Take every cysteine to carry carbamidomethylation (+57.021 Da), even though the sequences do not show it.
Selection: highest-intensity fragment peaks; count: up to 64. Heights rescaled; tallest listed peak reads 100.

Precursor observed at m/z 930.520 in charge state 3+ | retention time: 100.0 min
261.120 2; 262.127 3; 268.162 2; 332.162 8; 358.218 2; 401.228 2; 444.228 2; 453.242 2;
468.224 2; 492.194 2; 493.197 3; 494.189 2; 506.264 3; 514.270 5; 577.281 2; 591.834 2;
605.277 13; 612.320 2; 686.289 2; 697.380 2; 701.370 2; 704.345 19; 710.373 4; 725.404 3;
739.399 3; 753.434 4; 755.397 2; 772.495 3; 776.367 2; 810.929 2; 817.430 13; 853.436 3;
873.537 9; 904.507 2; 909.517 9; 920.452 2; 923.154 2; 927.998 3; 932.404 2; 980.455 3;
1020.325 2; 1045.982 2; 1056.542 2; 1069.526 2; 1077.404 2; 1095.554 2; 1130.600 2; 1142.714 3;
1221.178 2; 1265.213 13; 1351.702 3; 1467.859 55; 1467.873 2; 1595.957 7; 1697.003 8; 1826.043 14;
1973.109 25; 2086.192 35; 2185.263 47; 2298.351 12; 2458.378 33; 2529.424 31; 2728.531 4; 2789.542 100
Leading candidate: M(+15.99)LACIVLFETKPPMGLVTTLANILK
Confidence: confident
Mods: oxidation on M1; Bond coverage: 14 of 24; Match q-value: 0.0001; Protein: Vitellogenin (LOC115192166, A0A674F724)
Peak labels: 772.495 (y7); 873.537 (y8); 1142.714 (y11); 1467.859 (y14); 1595.957 (y15); 1697.003 (y16); 1826.043 (y17); 1973.109 (y18); 2086.192 (y19); 2185.263 (y20); 2298.351 (y21); 2458.378 (y22); 2529.424 (y23); 1265.213 (y23(2+)); 332.162 (b3); 492.194 (b4); 605.277 (b5); 704.345 (b6); 817.430 (b7); 710.373 (b12(2+)); 1221.178 (y22-NH3(2+)); 753.434 (b7-CH4SO); 701.370 (b12-H2O(2+)); 577.281 (a5); 2789.542 (precursor); 444.228 (internal ACIV); 506.264 (internal FETK)

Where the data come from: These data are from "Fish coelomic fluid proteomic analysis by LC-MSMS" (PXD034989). The peptides result from digestion with trypsin. Acquired on timsTOF Pro.